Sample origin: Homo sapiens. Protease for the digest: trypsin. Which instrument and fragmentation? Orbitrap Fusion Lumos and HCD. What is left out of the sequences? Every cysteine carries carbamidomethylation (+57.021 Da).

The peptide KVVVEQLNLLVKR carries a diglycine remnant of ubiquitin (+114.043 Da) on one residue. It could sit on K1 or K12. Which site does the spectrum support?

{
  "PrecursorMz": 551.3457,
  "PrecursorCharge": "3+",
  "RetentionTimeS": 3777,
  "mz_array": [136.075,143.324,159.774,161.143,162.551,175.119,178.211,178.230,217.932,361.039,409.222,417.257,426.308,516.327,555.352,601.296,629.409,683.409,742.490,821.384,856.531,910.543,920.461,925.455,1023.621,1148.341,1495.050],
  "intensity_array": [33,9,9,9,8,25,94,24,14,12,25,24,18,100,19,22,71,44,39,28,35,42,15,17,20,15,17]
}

Position of the modification: K12. Written out: KVVVEQLNLLVK[GG]R. Supporting ion data: y3 at 516.327, y4 at 629.409 and b6 at 683.409. Fit: K12, not K1.

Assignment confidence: very strong
Identified fragments: 175.119 [y1]; 417.257 [y2]; 426.308 [b4]; 516.327 [y3]; 555.352 [b5]; 629.409 [y4]; 683.409 [b6]; 742.490 [y5]; 856.531 [y6]; 910.543 [b8]; 1023.621 [b9]